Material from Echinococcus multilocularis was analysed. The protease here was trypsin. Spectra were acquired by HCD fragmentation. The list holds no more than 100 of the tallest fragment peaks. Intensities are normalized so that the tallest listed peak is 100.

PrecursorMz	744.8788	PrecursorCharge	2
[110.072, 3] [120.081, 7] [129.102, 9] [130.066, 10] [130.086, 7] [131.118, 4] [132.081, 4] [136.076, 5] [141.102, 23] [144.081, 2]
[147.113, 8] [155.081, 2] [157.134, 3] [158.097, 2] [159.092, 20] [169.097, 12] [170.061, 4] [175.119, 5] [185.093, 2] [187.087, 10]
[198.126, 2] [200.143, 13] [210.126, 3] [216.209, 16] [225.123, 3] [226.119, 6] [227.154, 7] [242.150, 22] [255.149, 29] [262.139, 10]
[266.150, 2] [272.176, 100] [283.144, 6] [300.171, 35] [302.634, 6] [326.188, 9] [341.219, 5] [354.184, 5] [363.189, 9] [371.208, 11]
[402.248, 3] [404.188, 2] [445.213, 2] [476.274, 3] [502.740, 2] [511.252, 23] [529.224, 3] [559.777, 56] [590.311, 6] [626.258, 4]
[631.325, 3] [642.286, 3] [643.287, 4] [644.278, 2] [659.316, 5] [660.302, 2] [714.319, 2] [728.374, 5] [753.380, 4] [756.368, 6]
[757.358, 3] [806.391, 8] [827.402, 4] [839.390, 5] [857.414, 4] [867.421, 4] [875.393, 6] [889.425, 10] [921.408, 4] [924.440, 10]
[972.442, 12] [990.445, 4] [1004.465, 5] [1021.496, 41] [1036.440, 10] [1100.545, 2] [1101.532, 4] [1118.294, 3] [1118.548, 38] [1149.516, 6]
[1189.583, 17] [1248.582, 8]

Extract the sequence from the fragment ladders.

The precursor at m/z 744.8788, charge 2+, has a neutral mass of 1487.743 Da.

With water plus a proton (19.018) as the starting point, the y ladder from the C-terminus reads:
y1 147.113: +128.095 = K
y2 262.139: +115.026 = D
y3 363.189: +101.050 = T
y4 476.274: +113.085 = L/I
y5 590.311: +114.037 = N
y6 753.380: +163.069 = Y
y7 867.421: +114.041 = N
y8 924.440: +57.019 = G
y9 1021.496: +97.056 = P
y10 1118.548: +97.052 = P
y11 1189.583: +71.035 = A
From: last y ion; to: whole peptide (MH+); difference: 299.17 = a gap consistent with L/I + W

Take a proton (1.007) as the start and read the b series from the N-terminus:
b2 300.171: +299.164 = a gap consistent with L/I + W
b3 371.208: +71.037 = A

Sequence with mass gaps: {299.164}APPGNYNLTDK. Read L as L or I.

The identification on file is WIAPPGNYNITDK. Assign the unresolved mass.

Gap 299.164 -> WI (299.163)
The peptide's calculated mass is 1487.741 Da.

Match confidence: 0.99
Peak annotations: 129.102 y1-H2O, 130.086 y1-NH3, 136.076 imm Y, 141.102 int(AP-CO), 147.113 y1, 155.081 int(PG), 159.092 imm W, 169.097 int(AP), 262.139 y2, 266.150 int(APP), 272.176 a2, 300.171 b2, 363.189 y3, 371.208 b3, 476.274 y4, 502.740 y9-NH3^2+, 511.252 y9^2+, 559.777 y10^2+, 590.311 y5, 643.287 int(PPGNYN), 659.316 int(PGNYNI), 753.380 y6, 867.421 y7, 924.440 y8, 1004.465 y9-NH3, 1021.496 y9, 1100.545 y10-H2O, 1101.532 y10-NH3, 1118.548 y10, 1189.583 y11
Probably mixed in: LQVIDDGMTDLNR (2+, m/z 745.37): 175.119 y1, 242.150 b2, 341.219 b3, 402.248 y3, 921.408 y8, 1036.440 y9, 1149.516 y10, 1248.582 y11